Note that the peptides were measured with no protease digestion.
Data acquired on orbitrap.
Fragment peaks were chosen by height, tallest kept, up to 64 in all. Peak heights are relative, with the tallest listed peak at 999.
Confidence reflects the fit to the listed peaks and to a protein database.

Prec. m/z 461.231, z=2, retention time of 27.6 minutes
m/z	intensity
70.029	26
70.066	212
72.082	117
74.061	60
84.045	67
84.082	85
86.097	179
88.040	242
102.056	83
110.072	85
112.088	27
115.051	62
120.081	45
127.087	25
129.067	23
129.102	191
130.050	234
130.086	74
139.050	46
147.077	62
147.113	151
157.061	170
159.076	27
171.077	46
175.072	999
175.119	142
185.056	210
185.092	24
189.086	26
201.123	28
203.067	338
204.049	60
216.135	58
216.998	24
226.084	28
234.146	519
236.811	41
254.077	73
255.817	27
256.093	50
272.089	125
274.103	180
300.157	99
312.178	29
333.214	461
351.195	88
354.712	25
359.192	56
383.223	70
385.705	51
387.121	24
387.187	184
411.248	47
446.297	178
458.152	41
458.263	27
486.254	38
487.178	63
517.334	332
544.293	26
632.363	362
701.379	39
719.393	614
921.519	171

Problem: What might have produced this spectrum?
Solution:
1) DSSDAIVSK - 99%

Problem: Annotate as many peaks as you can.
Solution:
72.08	Imm-V
84.08	Imm-K-NH3
86.10	Imm-L/I
88.04	a1
129.10	y1-H2O
130.09	y1-NH3
147.11	y1
175.07	a2
185.06	b2-H2O
203.07	b2
216.14	y2-H2O
234.15	y2
256.09	int. SDA-H2O
272.09	b3-H2O
274.10	int. SDA
300.16	int. DAI
333.21	y3
351.20	y7-H2O++
387.19	int. SDAI
446.30	y4
458.15	b5-H2O
517.33	y5
632.36	y6
701.38	y7-H2O
719.39	y7

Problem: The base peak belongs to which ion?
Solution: m/z 175.072 is assigned as a2, that is, the first 2 residues (DS), charge 1+, minus CO.

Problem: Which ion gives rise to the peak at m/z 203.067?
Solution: The ion at m/z 203.067 is b2, corresponding to the first 2 residues (DS), charge 1+.